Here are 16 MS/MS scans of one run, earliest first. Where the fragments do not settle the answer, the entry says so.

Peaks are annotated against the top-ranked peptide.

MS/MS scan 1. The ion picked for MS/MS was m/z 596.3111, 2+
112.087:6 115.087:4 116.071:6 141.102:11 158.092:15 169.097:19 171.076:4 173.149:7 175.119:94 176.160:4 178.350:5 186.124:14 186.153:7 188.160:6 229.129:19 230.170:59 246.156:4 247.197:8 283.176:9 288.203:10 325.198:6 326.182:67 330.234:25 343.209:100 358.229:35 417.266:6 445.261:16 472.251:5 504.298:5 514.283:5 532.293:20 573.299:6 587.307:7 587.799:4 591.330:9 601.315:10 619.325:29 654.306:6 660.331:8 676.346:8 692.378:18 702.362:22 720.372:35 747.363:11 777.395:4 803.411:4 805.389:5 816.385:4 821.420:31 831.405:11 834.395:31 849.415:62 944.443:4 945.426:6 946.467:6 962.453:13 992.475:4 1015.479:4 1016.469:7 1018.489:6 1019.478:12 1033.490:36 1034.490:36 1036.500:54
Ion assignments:
immonium R-NH3: 112.09
internal PA-CO: 141.10
y1-NH3: 158.09
internal PA: 169.10
y1: 175.12
y2-NH3: 229.13
whole tag: 230.17
y2: 246.16
y3-H2O: 325.20
y3-NH3: 326.18
a1: 330.23
y3: 343.21
b1: 358.23
a2: 417.27
b2: 445.26
y4: 472.25
a3: 504.30
b3-H2O: 514.28
b3: 532.29
y5: 573.30
precursor-H2O^2: 587.31
precursor-NH3^2: 587.80
a4: 591.33
b4-H2O: 601.32
b4: 619.33
y6: 660.33
a5: 692.38
b5-H2O: 702.36
b5: 720.37
y7: 747.36
y8-H2O: 816.39
a6: 821.42
b6-H2O: 831.41
y8: 834.40
b6: 849.42
b7: 946.47
Possible peptides:
- (tmt)-QSSSTEPAR: confident, 99%

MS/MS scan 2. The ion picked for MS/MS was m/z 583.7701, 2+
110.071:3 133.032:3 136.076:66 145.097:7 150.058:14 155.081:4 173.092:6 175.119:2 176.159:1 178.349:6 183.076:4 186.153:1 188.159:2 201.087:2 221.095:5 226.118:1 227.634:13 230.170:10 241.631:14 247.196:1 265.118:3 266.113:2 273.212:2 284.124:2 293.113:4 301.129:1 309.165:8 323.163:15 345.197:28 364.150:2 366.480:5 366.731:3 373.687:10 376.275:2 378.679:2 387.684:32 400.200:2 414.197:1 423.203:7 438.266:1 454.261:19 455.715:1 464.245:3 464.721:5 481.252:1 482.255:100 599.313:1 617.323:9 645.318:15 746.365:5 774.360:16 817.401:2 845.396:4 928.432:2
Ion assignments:
immonium H: 110.07
immonium Y: 136.08
internal AT-CO: 145.10
y1: 150.06
internal AT-H2O: 155.08
internal AT: 173.09
internal EA-H2O: 183.08
internal EA: 201.09
y2: 221.10
whole tag: 230.17
internal YE-CO: 265.12
internal YE: 293.11
internal HY: 301.13
b1: 345.20
internal YEA: 364.15
b4-H2O^2: 378.68
b4^2: 387.68
b5-H2O^2: 414.20
b5^2: 423.20
a2: 454.26
b2-H2O: 464.25
b6-H2O^2: 464.72
b2: 482.26
a3: 617.32
b3: 645.32
a4: 746.37
b4: 774.36
a5: 817.40
b5: 845.40
b6-H2O: 928.43
Possible peptides:
- (tmt)-DHYEATAM: confident, 99%

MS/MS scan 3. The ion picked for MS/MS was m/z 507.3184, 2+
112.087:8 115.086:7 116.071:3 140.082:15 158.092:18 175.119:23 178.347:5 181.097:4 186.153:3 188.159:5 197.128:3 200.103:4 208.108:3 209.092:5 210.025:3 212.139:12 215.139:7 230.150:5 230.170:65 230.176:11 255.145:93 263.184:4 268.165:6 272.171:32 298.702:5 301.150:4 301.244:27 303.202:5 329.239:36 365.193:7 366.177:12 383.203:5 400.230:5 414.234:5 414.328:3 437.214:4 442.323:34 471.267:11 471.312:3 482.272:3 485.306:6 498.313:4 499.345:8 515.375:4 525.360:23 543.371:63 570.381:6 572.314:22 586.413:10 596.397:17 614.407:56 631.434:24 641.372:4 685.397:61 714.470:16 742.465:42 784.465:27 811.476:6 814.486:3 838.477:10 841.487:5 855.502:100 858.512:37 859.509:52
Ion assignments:
immonium R-NH3: 112.09
y1-NH3: 158.09
y1: 175.12
internal LT-H2O: 197.13
internal AQ: 200.10
internal LT: 215.14
whole tag: 230.17
y2-NH3: 255.15
y2: 272.17
internal TAQ: 301.15
a1: 301.24
b1: 329.24
y3-NH3: 383.20
y3: 400.23
internal LTAQ: 414.23
a2: 414.33
b2: 442.32
y4: 471.27
precursor-H2O^2: 498.31
a3: 515.38
b3-H2O: 525.36
b3: 543.37
y5: 572.31
a4: 586.41
b4-H2O: 596.40
b4: 614.41
y6: 685.40
a5: 714.47
b5: 742.47
Possible peptides:
- (tmt)-VLTAQPR: confident, 99%

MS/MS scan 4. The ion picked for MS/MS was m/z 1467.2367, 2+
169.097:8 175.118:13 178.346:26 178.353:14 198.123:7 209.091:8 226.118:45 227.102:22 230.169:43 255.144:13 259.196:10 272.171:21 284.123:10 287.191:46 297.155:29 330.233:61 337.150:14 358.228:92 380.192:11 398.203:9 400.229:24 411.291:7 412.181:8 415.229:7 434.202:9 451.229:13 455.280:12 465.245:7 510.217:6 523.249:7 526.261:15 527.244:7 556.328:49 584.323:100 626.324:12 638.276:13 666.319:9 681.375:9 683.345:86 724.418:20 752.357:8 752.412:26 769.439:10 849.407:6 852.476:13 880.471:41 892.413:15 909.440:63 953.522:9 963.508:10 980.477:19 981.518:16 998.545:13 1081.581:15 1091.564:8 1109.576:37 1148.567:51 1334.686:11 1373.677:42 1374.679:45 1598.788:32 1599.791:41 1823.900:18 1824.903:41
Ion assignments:
internal AP: 169.10
y1: 175.12
internal QP-CO: 198.12
internal PE-H2O: 209.09
internal QP: 226.12
internal PE: 227.10
whole tag: 230.17
y2-NH3: 255.14
a1: 259.20
y2: 272.17
internal PEG: 284.12
b1: 287.19
internal PAQ: 297.16
a2: 330.23
b2: 358.23
internal PAQT: 398.20
y3: 400.23
internal GPEQ: 412.18
internal QPQP: 451.23
b3: 455.28
internal PQPAA: 465.25
internal PEGPE: 510.22
internal PEPAQ: 523.25
internal PAQTQ: 526.26
a4: 556.33
b4: 584.32
y5: 626.32
internal PEGPEQ: 638.28
y6-NH3: 666.32
b5: 681.38
y6: 683.35
a6: 724.42
b6: 752.41
a7: 852.48
b7: 880.47
y8-NH3: 892.41
y8: 909.44
a8: 953.52
b8-H2O: 963.51
y9: 980.48
b8: 981.52
a9: 1081.58
b9-H2O: 1091.56
b9: 1109.58
y11: 1148.57
b11: 1334.69
y13: 1373.68
y13 M+1: 1374.68
y15: 1598.79
y15 M+1: 1599.79
y17: 1823.90
y17 M+1: 1824.90
Possible peptides:
- (tmt)-GAPEPAQTQPQPQPQPAAPEGPEQPR picked at isotope +1: fairly confident, 95%

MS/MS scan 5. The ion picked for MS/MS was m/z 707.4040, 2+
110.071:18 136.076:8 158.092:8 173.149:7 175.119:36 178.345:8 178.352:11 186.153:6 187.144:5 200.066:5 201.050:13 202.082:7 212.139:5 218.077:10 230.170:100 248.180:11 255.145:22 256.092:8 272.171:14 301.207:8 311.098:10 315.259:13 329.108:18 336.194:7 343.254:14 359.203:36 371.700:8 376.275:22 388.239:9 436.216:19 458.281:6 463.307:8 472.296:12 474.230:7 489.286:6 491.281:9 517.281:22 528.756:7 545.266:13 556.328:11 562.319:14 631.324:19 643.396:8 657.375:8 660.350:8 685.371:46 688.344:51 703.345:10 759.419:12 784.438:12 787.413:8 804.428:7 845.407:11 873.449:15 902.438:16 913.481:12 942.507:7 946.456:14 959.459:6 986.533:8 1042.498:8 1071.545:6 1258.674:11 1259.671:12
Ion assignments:
whole tag: 230.17
a1: 315.26
b1: 343.25
y1: 376.28
y2: 463.31
b2: 472.30
b5-H2O: 685.37
b6: 804.43
y7: 942.51
y8: 1071.55
Possible peptides:
- (tmt)-IESSGTFSK(tmt): confident, 99%

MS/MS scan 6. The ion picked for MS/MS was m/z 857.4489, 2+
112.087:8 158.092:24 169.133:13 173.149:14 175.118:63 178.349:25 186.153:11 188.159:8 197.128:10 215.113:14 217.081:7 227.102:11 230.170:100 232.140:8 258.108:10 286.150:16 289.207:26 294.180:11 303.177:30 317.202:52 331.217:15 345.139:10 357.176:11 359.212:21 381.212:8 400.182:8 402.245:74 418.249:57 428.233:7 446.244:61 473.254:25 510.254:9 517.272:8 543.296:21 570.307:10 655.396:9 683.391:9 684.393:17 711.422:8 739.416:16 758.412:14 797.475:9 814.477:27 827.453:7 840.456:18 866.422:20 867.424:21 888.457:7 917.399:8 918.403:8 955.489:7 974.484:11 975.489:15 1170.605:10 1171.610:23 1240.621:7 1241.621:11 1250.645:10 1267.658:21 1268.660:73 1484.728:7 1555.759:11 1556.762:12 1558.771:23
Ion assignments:
immonium R-NH3: 112.09
y1-NH3: 158.09
internal PV-CO: 169.13
y1: 175.12
internal PV: 197.13
y2-NH3: 215.11
internal SE: 217.08
internal EP: 227.10
whole tag: 230.17
y2: 232.14
internal EQ: 258.11
y3-NH3: 286.15
a1: 289.21
internal PPV: 294.18
y3: 303.18
b1: 317.20
internal SEQ: 345.14
internal QLD: 357.18
internal PPVS: 381.21
y4: 402.25
a2: 418.25
b2-H2O: 428.23
b2: 446.24
internal PPVSE: 510.25
y5: 517.27
b3: 543.30
a5: 711.42
b5: 739.42
y7: 758.41
b7: 955.49
y9: 974.48
y9 M+1: 975.49
y11: 1170.61
y11 M+1: 1171.61
y12-NH3: 1250.65
y12: 1267.66
y12 M+1: 1268.66
Possible peptides:
- (tmt)-SEPPVSEQLDVAGR picked at isotope +1: fairly confident, 90%

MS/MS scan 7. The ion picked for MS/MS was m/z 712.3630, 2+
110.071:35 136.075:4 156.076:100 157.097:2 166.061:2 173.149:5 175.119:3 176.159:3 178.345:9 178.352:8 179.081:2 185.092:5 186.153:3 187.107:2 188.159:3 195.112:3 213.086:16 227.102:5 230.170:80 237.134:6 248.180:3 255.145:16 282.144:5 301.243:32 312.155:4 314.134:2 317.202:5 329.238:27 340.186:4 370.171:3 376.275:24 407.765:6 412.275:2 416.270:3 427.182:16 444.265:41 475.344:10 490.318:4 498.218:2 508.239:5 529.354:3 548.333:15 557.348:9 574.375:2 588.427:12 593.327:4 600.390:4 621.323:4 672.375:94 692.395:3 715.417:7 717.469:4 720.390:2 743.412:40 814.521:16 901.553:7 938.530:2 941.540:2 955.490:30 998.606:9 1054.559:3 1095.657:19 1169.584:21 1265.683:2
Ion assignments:
immonium H: 110.07
y1: 156.08
internal PD-CO: 185.09
internal PD: 213.09
whole tag: 230.17
y2-H2O: 237.13
y2: 255.15
a1: 301.24
internal PDV: 312.16
b1: 329.24
y3: 370.17
a2: 416.27
internal PDVD: 427.18
b2: 444.27
a3: 529.35
b3: 557.35
b4: 672.38
a5: 715.42
b5: 743.41
b7: 955.49
b8: 1054.56
b9: 1169.58
Possible peptides:
- (tmt)-VDIDAPDVDVH: confident, 99%

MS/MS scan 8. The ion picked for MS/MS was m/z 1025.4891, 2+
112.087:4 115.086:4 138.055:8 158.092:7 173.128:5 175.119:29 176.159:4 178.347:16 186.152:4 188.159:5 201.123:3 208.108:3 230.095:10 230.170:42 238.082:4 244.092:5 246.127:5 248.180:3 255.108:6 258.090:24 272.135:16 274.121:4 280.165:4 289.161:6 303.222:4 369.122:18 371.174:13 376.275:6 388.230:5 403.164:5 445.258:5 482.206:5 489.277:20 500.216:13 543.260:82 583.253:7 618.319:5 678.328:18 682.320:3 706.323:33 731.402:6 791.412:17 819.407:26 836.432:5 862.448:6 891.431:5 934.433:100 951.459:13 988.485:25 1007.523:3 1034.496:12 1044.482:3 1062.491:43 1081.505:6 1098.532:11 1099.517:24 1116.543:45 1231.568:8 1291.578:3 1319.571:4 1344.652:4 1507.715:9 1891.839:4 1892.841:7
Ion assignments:
immonium R-NH3: 112.09
y1-NH3: 158.09
internal TV-CO: 173.13
y1: 175.12
internal TV: 201.12
internal PC(cam)-CO: 230.10
whole tag: 230.17
internal DQ: 244.09
internal C(cam)L-CO: 246.13
internal PC(cam): 258.09
y2-NH3: 272.14
internal C(cam)L: 274.12
y2: 289.16
a1: 303.22
internal PC(cam)L: 371.17
y3: 388.23
internal C(cam)LE: 403.16
y4: 489.28
internal PC(cam)LE: 500.22
b3: 543.26
y5: 618.32
a4: 678.33
b4: 706.32
y6: 731.40
a5: 791.41
b5: 819.41
y7: 891.43
b6: 934.43
y8: 988.49
a7: 1034.50
b7-H2O: 1044.48
b7: 1062.49
y9-H2O: 1098.53
y9-NH3: 1099.52
y9: 1116.54
y10: 1231.57
a9: 1291.58
b9: 1319.57
y11: 1344.65
y12: 1507.72
Possible peptides:
- (tmt)-TD(-h2o)DYLDQPC(cam)LETVNR: tentative, 40%
- (tmt)-TDD(-h2o)YLDQPC(cam)LETVNR: tentative, 40%
- (tmt)-T(-h2o)DDYLDQPC(cam)LETVNR: doubtful, 10%
The peaks do not settle the modification site.

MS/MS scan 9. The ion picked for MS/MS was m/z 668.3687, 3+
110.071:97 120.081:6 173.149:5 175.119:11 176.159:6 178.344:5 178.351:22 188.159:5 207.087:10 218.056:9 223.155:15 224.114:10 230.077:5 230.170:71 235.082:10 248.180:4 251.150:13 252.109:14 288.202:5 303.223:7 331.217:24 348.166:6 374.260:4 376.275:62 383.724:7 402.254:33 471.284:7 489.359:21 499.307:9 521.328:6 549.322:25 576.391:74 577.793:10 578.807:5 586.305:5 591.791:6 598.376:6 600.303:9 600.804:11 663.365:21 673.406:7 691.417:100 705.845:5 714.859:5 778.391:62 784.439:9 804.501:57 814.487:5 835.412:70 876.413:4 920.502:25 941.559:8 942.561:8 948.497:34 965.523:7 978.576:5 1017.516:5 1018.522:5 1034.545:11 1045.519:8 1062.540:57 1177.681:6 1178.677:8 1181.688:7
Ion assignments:
immonium H: 110.07
immonium F: 120.08
internal HL-CO: 223.16
internal NH-CO: 224.11
internal ND: 230.08
whole tag: 230.17
internal HL: 251.15
internal NH: 252.11
a1: 303.22
b1: 331.22
a2: 374.26
y1: 376.28
b2: 402.25
y6^2: 471.28
y2: 489.36
a3: 521.33
b3: 549.32
y3: 576.39
b9-NH3^2: 591.79
b9^2: 600.30
b9^2 M+1: 600.80
b4: 663.37
y4-H2O: 673.41
y4: 691.42
b11-NH3^2: 705.85
b5: 778.39
y5: 804.50
b6: 835.41
a7: 920.50
y6: 941.56
y6 M+1: 942.56
b7: 948.50
a8: 1034.55
b8-NH3: 1045.52
b8: 1062.54
Possible peptides:
- (tmt)-TAFNDGLNHLDSLK(tmt): confident, 99%

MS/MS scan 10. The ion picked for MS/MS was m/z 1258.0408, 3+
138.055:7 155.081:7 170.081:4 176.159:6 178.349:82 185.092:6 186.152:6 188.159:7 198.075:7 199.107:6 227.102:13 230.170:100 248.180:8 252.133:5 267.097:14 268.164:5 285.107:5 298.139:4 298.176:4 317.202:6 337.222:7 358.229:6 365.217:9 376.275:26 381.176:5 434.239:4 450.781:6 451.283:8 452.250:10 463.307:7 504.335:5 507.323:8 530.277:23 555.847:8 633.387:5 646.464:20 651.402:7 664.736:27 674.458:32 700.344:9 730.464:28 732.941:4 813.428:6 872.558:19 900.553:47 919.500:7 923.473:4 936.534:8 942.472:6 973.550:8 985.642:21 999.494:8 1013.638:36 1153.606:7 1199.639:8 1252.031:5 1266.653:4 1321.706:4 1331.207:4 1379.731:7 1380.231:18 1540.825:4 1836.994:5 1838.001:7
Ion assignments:
whole tag: 230.17
internal PPG: 252.13
internal PGL: 268.16
internal PEA: 298.14
internal LSP: 298.18
b1: 317.20
internal LPPG: 365.22
y1: 376.28
b4^2: 450.78
b4^2 M+1: 451.28
internal PPGLS: 452.25
y2: 463.31
b5^2: 507.32
b6^2: 555.85
a2: 646.46
b2: 674.46
y5: 730.46
b10^2: 732.94
a4: 872.56
b4: 900.55
y8: 973.55
a5: 985.64
b5: 1013.64
y21^2: 1153.61
y10: 1199.64
y25-H2O^2: 1321.71
y16: 1836.99
y16 M+1: 1838.00
Possible peptides:
- (tmt)-SK(tmt)PELPPGLSPEATAPVTPSRPEGGEPGLSK(tmt) picked at isotope +2: fairly confident, 90%

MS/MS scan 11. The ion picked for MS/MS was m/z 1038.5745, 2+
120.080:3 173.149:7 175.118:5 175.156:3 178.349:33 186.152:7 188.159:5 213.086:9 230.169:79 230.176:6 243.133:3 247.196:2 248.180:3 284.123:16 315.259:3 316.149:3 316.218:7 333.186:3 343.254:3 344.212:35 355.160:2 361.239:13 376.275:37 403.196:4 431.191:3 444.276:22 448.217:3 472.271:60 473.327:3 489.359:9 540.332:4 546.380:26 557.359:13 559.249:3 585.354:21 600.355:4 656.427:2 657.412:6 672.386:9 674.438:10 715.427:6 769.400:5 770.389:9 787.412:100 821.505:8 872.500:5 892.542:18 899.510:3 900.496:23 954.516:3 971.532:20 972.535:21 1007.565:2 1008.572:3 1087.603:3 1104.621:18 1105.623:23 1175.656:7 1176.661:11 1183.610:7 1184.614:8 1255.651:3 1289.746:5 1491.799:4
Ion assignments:
immonium F: 120.08
internal PD: 213.09
whole tag: 230.17
internal APD: 284.12
internal ISD: 316.15
a1: 316.22
b1: 344.21
internal APDA: 355.16
y1: 376.28
internal PDAF: 431.19
a2: 444.28
b2: 472.27
y2: 489.36
y3: 546.38
a3: 557.36
internal PDAFQ: 559.25
b3: 585.35
y4-H2O: 656.43
y4-NH3: 657.41
b4: 672.39
y4: 674.44
b5-H2O: 769.40
b5-NH3: 770.39
b5: 787.41
y5: 821.51
a6: 872.50
y6: 892.54
b6: 900.50
b7: 971.53
b7 M+1: 972.54
y7: 1007.57
y7 M+1: 1008.57
y8-NH3: 1087.60
y8: 1104.62
y8 M+1: 1105.62
y9: 1175.66
y9 M+1: 1176.66
b9: 1183.61
b9 M+1: 1184.61
Possible peptides:
- (tmt)-NQISDIAPDAFQGLK(tmt) picked at isotope +1: confident, 99%

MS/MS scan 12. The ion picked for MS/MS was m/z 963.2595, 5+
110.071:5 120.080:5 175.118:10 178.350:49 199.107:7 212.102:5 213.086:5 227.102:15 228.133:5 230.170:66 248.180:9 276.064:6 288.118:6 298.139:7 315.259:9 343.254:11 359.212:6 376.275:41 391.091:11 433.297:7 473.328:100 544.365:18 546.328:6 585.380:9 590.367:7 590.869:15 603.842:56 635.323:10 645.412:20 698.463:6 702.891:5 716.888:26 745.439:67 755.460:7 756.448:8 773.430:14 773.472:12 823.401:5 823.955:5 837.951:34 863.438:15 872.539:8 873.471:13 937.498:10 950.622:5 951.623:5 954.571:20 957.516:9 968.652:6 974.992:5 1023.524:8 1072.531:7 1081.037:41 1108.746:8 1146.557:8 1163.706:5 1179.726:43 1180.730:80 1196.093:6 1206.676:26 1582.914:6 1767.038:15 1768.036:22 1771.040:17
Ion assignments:
immonium F: 120.08
internal PE-CO: 199.11
internal DP: 213.09
internal PE: 227.10
internal NL: 228.13
whole tag: 230.17
internal C(cam)D: 276.06
internal PEA: 298.14
b1: 359.21
y1: 376.28
internal C(cam)DD: 391.09
y2: 473.33
y3: 544.37
b5^2: 546.33
b6^2: 603.84
b3: 635.32
y4: 645.41
b8^2: 716.89
y5-H2O: 755.46
y5-NH3: 756.45
b9^2: 773.43
y5: 773.47
b10^2: 837.95
y6: 872.54
b11^2: 873.47
b12^2: 937.50
b14^2: 1023.52
b15-NH3^2: 1072.53
b15^2: 1081.04
b16^2: 1146.56
b17^2: 1196.09
b6: 1206.68
Possible peptides:
- (tmt)-EFEVK(tmt)DPELEAQGDDMVC(cam)DDPEAGEMTSENLVQTAPK(tmt) picked at isotope +1: leaning, 80%
- (tmt)-EFEVK(tmt)DPELEAQGDDMVC(cam)DDPEAGEMTSEN(deam)LVQTAPK(tmt): doubtful, 20%
The 1 Da shift has two readings: isotope or deamidation.

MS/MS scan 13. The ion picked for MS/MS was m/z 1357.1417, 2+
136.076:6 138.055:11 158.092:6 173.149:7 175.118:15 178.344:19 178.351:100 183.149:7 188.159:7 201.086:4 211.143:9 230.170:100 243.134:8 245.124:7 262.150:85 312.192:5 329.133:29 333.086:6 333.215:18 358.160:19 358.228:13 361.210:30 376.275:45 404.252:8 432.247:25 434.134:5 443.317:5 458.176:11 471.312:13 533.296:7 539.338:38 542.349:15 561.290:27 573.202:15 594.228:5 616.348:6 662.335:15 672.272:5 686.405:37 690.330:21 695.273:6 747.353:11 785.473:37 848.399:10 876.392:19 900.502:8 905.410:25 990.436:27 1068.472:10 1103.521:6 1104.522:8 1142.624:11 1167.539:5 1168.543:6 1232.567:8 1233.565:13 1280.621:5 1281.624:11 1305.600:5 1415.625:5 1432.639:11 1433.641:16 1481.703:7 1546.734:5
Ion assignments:
immonium Y: 136.08
y1-NH3: 158.09
y1: 175.12
whole tag: 230.17
y2-NH3: 245.12
y2: 262.15
internal PIT: 312.19
internal C(cam)GD: 333.09
a1: 333.22
b1: 361.21
a2: 404.25
b2: 432.25
internal TC(cam)GD: 434.13
a3: 533.30
b3: 561.29
y5: 594.23
a4: 662.34
b4: 690.33
y6: 695.27
b5: 747.35
a6: 848.40
b6: 876.39
y8: 905.41
b7: 990.44
y9: 1068.47
b8: 1103.52
b8 M+1: 1104.52
y10: 1167.54
y10 M+1: 1168.54
b9: 1232.57
b9 M+1: 1233.57
y11: 1280.62
y11 M+1: 1281.62
b11-NH3: 1415.63
b11: 1432.64
b11 M+1: 1433.64
Possible peptides:
- (tmt)-MAEEGENLEAEIVYPITC(cam)GDSR picked at isotope +1: confident, 99%

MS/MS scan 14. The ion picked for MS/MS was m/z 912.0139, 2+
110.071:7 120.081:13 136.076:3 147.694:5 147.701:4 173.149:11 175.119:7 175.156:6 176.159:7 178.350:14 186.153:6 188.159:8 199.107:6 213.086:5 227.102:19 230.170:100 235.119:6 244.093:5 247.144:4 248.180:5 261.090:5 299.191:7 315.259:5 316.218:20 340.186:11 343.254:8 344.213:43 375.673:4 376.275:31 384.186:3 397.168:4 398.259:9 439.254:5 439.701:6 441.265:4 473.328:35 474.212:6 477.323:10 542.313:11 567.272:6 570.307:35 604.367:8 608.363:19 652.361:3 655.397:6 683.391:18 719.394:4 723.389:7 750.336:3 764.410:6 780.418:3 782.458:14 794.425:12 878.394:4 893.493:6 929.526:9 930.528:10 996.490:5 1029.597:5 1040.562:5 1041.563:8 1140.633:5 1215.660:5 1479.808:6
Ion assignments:
immonium F: 120.08
whole tag: 230.17
a1: 316.22
internal PEI: 340.19
b1: 344.21
y1: 376.28
internal PEIV: 439.25
b2: 441.27
y2: 477.32
a3: 542.31
b3: 570.31
y3: 608.36
a4: 655.40
b4: 683.39
y4: 723.39
b5: 782.46
y5: 794.43
y6: 893.49
b6: 929.53
b6 M+1: 930.53
y7: 1040.56
y7 M+1: 1041.56
Possible peptides:
- (tmt)-NPEIVFVADMTK(tmt) picked at isotope +1: confident, 99%

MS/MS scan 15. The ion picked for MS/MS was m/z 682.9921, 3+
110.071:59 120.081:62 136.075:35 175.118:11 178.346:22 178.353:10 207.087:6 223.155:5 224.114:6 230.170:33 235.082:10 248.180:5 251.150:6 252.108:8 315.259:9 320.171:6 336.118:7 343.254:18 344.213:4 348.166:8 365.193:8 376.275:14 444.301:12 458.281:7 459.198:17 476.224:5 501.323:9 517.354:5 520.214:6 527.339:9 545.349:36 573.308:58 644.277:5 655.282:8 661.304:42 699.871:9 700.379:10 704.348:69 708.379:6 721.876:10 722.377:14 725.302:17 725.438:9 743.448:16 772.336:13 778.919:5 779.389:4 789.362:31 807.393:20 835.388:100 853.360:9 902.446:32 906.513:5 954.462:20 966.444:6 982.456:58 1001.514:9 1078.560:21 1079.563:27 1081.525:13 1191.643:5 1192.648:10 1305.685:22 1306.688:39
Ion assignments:
immonium F: 120.08
y1: 175.12
whole tag: 230.17
a1: 315.26
b1: 343.25
b2: 458.28
y3-CH4SO: 476.22
b3: 573.31
y5-CH4SO: 661.30
b4: 704.35
y5: 725.30
y6-CH4SO: 789.36
a5: 807.39
b5: 835.39
y6: 853.36
y7-CH4SO: 902.45
a6: 954.46
y7: 966.44
b6: 982.46
y8-CH4SO: 1001.51
b7: 1081.53
Possible peptides:
- (tmt)-IDDMMFVLQGQW(diox)M(ox)R: fairly confident, 85%
- something else: doubtful, 15%

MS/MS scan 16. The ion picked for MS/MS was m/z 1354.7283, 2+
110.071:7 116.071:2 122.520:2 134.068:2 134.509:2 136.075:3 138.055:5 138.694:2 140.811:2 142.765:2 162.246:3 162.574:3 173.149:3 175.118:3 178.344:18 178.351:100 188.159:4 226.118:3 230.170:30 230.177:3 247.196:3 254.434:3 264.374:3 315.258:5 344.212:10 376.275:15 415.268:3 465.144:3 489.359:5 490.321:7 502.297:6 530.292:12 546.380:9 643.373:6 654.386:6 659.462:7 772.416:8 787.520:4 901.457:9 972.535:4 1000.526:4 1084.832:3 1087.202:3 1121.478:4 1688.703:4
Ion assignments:
whole tag: 230.17
b1: 344.21
y1: 376.28
y2: 489.36
a2: 502.30
b2: 530.29
y3: 546.38
b3: 643.37
y4: 659.46
b4: 772.42
y5: 787.52
b5: 901.46
a6: 972.54
b6: 1000.53
Possible peptides:
- (tmt)-NWIEEVTGM(ox)SIGPNFQLGLK(tmt) picked at isotope +1: fairly confident, 85%
- (tmt)-NWIEEVTGMSIGP(ox)NFQLGLK(tmt) picked at isotope +1: doubtful, 15%
The peaks do not settle the modification site.

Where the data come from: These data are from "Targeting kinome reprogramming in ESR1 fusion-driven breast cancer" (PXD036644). Species in the dataset: Homo sapiens and Mus musculus. The study profiles proteome, phosphoproteome and enriched kinome of estrogen receptor-positive breast cancer patient-derived xenograft tumors, including ESR1 fusion-driven models, to find kinase reprogramming that could be targeted. Tumors were compared in multiplexed TMT experiments with deep fractionation and by targeted kinobead assays. Experimental condition: material: patient-derived xenograft tumor; clinical group: ER-positive breast cancer; fraction: 05. Digestion enzyme: trypsin. Tandem mass spectra were obtained on LTQ Orbitrap by means of HCD fragmentation.